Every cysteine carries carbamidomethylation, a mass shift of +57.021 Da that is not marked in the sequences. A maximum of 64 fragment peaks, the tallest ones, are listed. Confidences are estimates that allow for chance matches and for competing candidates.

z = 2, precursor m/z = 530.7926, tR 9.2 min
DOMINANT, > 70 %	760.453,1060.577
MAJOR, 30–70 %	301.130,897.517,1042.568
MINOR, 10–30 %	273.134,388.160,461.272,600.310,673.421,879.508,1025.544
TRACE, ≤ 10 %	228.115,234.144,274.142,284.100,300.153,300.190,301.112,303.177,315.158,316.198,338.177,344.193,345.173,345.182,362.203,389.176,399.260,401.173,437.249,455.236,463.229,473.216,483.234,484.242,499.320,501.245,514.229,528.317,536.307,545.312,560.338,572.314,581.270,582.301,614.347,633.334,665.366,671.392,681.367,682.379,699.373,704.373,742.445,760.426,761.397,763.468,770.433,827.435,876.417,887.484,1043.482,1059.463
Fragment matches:
y2 234.14
a2 273.13
internal SLV 300.19
b2 301.13
y3-18 344.19
y3-17 345.17
y3 362.20
b3 388.16
internal SLVV 399.26
internal HSLV 437.25
y4 461.27
b4-18 483.23
b4 501.25
y5 560.34
a5 572.31
b5-18 582.30
b5 600.31
y6 673.42
b6-18 681.37
b6 699.37
y7-18 742.45
y7 760.45
b7 827.44
y8-18 879.51
y8 897.52
prec 1060.58
Sequences that fit:
1) YHSLVVQSK, very high, 99%
Formula: C48H77N13O14; Calculated mass: 1059.5713 Da; Error: -0.6 ppm; Matched intensity: 75%; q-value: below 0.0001; From protein: Anthranilate phosphoribosyltransferase (trpD, B2ULG6); Location: 128-136; Measured neutral mass: 1059.571 Da; Residues the ladder does not order: S8-K9

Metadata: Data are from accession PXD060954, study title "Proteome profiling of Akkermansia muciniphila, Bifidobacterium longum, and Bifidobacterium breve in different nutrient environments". Source species: Akkermansia muciniphila ATCC BAA-835. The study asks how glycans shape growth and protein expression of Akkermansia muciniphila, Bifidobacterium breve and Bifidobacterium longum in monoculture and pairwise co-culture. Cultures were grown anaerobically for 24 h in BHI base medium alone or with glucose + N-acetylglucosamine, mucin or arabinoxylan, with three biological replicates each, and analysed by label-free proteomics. Sample details: strain: ATCC BAA-835; treatment: monoculture; medium: BHI base medium; material: cell pellet; time: 24 h. Proteins were subjected to digestion with trypsin. The measurements were made on timsTOF Pro.